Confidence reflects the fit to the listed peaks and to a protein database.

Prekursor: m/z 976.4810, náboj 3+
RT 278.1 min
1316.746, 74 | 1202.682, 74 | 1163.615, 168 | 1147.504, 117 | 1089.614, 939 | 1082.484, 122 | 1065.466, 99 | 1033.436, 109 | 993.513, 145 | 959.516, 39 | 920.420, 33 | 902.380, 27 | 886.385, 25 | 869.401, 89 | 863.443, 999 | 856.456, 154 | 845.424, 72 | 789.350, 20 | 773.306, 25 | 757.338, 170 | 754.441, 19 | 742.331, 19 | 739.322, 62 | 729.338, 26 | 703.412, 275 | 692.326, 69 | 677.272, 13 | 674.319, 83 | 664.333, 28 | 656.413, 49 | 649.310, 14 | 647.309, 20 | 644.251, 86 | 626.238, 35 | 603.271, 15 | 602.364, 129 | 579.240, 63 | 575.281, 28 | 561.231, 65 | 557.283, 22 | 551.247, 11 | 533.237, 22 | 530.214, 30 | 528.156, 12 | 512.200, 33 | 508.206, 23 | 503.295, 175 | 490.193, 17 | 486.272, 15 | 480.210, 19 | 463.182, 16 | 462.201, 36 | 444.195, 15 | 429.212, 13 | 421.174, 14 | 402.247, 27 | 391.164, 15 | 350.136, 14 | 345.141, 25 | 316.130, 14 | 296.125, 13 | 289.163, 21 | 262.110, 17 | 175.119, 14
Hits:
* GTDAYAINFEPSESENLLLC(+57.02)TVTLNR (high, 99%)
Modified residues: carbamidomethylation on C20
Chemical formula: C126H199N33O45S
Error: +6.6 ppm
Bond coverage: 14 of 25
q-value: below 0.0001
Protein match: Coatomer alpha subunit, putative (BN1205_090650, B9QK32)
Location: 1228-1253
Protein's organism: Toxoplasma gondii
Precursor neutral mass: 2926.421 Da
Residues whose order the peaks leave open: G1-A4, N8-E10, P11-E15, N16-L17
Annotated peaks: 863.443 is y7 | 1089.614 is y9 | 703.412 is y6 | 503.295 is y4 | 602.364 is y5 | 1082.484 is b10 | 644.251 is internal PSESEN | 674.319 is b7-18 | 1316.746 is y11 | 692.326 is b7 | 561.231 is b6-18 | 579.240 is b6 | 462.201 is internal C(+57.02)TVT | 530.214 is internal PSESE | 664.333 is a7 | 402.247 is y3 | 345.141 is b4 | 508.206 is b5 | 289.163 is y2 | 789.350 is b8-17 | 480.210 is a5 | 490.193 is b5-18 | 391.164 is internal NFE | 486.272 is y4-17 | 175.119 is y1 | 350.136 is internal DAY | 421.174 is internal DAYA | 551.247 is a6

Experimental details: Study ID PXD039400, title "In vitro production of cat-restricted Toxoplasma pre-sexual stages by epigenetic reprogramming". Species in the dataset: Homo sapiens and Toxoplasma gondii RH. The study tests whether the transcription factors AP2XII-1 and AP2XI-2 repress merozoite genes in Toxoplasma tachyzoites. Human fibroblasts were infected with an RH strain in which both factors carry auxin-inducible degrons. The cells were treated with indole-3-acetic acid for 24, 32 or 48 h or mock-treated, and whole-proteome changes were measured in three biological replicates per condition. Recorded for this sample: strain: RH AP2XII-1 mAID / AP2XI-2 mAID; material: infected human foreskin fibroblast cells; genotype: AP2XII-1 and AP2XI-2 conditional double knockdown (auxin-inducible degron); treatment: indole-3-acetic acid (AP2 depletion); time: 48 h; medium: DMEM with 10% fetal bovine serum. The sample was digested using trypsin. Mass spectrometer: Q Exactive HF.